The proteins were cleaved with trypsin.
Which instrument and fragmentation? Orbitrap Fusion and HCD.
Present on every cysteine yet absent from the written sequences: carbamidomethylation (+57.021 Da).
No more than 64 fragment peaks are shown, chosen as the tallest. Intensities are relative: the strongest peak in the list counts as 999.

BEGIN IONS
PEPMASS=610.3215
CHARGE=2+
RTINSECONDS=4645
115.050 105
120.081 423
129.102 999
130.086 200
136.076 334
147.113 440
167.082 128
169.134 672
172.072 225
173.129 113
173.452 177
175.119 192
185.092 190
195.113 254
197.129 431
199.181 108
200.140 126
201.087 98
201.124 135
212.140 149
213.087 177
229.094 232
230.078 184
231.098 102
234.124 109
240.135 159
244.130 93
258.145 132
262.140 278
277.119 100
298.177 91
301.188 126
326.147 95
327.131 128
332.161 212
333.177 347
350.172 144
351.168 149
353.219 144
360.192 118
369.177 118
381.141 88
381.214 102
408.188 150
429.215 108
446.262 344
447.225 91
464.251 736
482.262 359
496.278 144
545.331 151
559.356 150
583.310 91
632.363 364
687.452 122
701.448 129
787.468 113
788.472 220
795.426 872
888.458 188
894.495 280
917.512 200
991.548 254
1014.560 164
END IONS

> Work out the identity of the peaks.
y1 +K 147.113; y2 +D 262.140; y3 +A 333.177; y4 +L 446.262; y5 +V 545.331; y6 +S 632.363; y7 +Y 795.426; y8 +V 894.495; y9 +P 991.548; y9^2 496.278; b2 +GG 115.050; b3 +N 229.094; b4 +P 326.147; y1-18 129.102; y1-17 130.086; y2-18 244.130; b5-17 408.188; internal VYS-18 332.161; internal VYS 350.172; internal PVY 360.192; internal PVYS 447.225; imm. Y 136.076

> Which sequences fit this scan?
GGNPVYSVLADK (very strong)

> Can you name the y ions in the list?
y1, y2, y3, y4, y5, y6, y7, y8 and y9.

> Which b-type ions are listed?
b2, b3 and b4.

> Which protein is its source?
Organic solvent tolerance-like N-terminal domain-containing protein (HMPREF0397_0632, D5RBP7), residues 303 to 314.